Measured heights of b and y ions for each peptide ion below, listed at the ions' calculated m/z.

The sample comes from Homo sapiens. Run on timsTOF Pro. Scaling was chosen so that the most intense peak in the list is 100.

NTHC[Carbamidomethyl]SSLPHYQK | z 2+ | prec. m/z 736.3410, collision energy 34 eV
> 275.171,100 <y2+>
> 353.157,48 <b3+>
> 438.235,12 <y3+>
> 513.187,75 <b4+>
> 575.294,15 <y4+>
> 672.346,67 <y5+>
> 687.252,49 <b6+>
> 785.430,47 <y6+>
> 800.336,53 <b7+>
> 872.462,61 <y7+>
> 897.388,59 <b8+>
> 959.495,53 <y8+>
> 1034.447,28 <b9+>
> 1119.525,41 <y9+>
> 1197.511,27 <b10+>
> 1256.584,43 <y10+>

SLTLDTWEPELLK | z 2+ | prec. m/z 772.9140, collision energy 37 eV
> 599.376,55 <y5+>
> 631.330,26 <b6+>
> 728.419,100 <y6+>
> 914.498,53 <y7+>
> 1130.573,35 <y9+>
> 1243.657,34 <y10+>

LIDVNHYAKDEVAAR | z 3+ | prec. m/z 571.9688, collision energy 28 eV
> 317.193,100 <y3+>
> 342.202,34 <b3+>
> 511.767,8 <y9++>
> 545.304,33 <y5+>
> 580.296,39 <y10++>
> 637.318,77 <y11++>
> 660.331,48 <y6+>
> 686.852,32 <y12++>
> 692.373,9 <b6+>
> 744.365,51 <y13++>
> 788.426,17 <y7+>
> 800.908,35 <y14++>
> 859.463,45 <y8+>
> 926.473,21 <b8+>
> 1022.527,57 <y9+>
> 1159.585,10 <y10+>

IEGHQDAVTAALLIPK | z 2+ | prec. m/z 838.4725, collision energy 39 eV
> 244.166,55 <y2+>
> 357.250,30 <y3+>
> 437.214,26 <b4+>
> 470.334,57 <y4+>
> 565.273,97 <b5+>
> 654.455,34 <y6+>
> 826.540,30 <y8+>
> 850.405,69 <b8+>
> 951.453,100 <b9+>
> 996.645,18 <y10+>
> 1022.490,12 <b10+>
> 1206.611,32 <b12+>
> 1319.695,68 <b13+>
> 1432.779,47 <b14+>
> 1433.811,58 <y14+>

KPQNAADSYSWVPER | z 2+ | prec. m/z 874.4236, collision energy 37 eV
> 401.214,100 <y3+>
> 1023.489,52 <y8+>
> 1209.553,16 <y10+>
> 1347.633,36 <b12+>
> 1394.634,16 <y12+>

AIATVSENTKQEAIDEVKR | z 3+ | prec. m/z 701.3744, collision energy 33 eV
> 256.166,34 <b3+>
> 303.214,31 <y2+>
> 357.213,37 <b4+>
> 402.282,35 <y3+>
> 456.282,44 <b5+>
> 508.275,44 <b10++>
> 531.325,43 <y4+>
> 572.304,71 <b11++>
> 608.338,23 <y10++>
> 672.356,32 <b7+>
> 715.884,30 <y12++>
> 759.436,15 <y6+>
> 780.405,73 <y13++>
> 823.921,69 <y14++>
> 830.473,17 <y7+>
> 873.455,53 <y15++>
> 887.447,31 <b9+>
> 923.979,100 <y16++>
> 959.497,79 <y17++>
> 959.516,63 <y8+>
> 1087.574,8 <y9+>
> 1272.643,16 <b12+>
> 1316.717,7 <y11+>

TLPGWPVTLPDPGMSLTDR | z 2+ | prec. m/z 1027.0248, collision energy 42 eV
> 312.192,66 <b3+>
> 504.278,66 <y4+>
> 555.293,86 <b5+>
> 591.310,94 <y5+>
> 751.414,20 <b7+>
> 779.372,100 <y7+>
> 852.461,56 <b8+>
> 876.424,20 <y8+>
> 965.545,54 <b9+>
> 1088.504,40 <y10+>
> 1302.636,18 <y12+>
> 1331.699,22 <b13+>
> 1462.740,22 <b14+>
> 1498.757,58 <y14+>